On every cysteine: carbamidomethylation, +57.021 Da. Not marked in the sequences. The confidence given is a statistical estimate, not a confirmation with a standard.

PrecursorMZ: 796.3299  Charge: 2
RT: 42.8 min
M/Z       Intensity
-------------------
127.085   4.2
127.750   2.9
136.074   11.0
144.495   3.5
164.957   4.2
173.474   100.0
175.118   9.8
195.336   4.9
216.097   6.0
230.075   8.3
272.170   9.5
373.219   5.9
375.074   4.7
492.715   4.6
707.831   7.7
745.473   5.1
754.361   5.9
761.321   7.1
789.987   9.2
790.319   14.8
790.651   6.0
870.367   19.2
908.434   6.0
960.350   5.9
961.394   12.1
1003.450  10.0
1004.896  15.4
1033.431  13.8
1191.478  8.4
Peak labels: 175.118 (y1), 272.170 (y2), 373.219 (y3), 870.367 (y7), 1033.431 (y8), 230.075 (b2), 136.074 (imm Y)
Putative peptide: DNGNGTYSCSYTPR
Conf.: very likely
Alternative assignments: n/a
Modifications: only the fixed ones; Formula: C64H94N20O26S; Bonds covered: 6 of 13; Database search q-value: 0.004; Precursor neutral mass: 1590.645 Da; Stretches of unproven order: D1-N2, G3-T6, S8-Y11

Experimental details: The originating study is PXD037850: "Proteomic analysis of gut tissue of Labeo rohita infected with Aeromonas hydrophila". Taxon: Labeo rohita. Conditions of this sample: material: intestine tissue; treatment: vehicle (PBS injection); time: 48 hours post infection. Digestion protease: trypsin. For these measurements the instrument was Orbitrap Fusion and fragmentation was done by HCD.